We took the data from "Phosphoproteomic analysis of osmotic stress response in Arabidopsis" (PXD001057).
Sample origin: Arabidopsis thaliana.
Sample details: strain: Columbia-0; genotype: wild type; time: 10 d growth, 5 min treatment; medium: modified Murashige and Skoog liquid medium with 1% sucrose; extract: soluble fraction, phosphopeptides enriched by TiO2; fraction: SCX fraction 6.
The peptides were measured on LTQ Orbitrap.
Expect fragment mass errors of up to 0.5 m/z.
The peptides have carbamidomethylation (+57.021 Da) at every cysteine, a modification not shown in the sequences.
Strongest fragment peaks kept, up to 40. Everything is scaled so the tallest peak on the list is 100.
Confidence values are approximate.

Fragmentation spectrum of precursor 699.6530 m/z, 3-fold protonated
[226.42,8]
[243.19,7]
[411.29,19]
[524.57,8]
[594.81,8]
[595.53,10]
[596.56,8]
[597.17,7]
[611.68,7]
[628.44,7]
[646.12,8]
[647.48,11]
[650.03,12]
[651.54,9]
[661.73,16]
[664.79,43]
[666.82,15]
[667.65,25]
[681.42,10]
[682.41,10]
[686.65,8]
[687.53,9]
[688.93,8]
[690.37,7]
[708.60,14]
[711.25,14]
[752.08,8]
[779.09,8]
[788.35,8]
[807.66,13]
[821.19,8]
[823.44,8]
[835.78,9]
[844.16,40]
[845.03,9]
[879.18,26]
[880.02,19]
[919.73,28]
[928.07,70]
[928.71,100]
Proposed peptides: no reliable match